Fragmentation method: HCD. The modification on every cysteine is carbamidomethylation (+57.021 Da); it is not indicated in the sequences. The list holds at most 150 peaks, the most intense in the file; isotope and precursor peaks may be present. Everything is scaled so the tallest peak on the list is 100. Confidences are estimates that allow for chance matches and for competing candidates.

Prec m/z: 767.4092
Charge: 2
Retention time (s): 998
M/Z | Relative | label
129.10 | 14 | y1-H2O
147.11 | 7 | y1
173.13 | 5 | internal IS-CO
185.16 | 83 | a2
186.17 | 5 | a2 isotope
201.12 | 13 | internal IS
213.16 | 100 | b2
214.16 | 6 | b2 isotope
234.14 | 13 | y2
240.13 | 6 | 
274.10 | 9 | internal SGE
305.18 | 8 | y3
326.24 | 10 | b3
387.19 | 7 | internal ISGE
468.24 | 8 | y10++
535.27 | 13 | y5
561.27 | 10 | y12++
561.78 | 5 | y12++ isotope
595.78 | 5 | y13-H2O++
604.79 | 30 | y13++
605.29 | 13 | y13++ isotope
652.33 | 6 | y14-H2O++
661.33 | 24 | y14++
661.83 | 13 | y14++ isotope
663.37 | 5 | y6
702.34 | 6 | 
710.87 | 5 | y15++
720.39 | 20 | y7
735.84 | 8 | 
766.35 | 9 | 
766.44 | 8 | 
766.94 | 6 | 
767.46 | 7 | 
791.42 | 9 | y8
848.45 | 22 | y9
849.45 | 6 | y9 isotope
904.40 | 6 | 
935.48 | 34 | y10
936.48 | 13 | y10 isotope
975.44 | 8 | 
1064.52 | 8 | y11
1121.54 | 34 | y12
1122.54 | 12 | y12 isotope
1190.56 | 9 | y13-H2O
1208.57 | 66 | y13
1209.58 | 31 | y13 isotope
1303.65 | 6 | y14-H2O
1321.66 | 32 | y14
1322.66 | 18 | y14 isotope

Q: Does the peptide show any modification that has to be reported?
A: Modifications to report: none.

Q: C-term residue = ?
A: Lysine, symbol K.

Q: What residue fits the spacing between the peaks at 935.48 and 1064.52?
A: The peaks are 129.04 apart, matching glutamate (E) with residue mass 129.04.

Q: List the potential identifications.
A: IVISGESGAGKTEASK (0.99)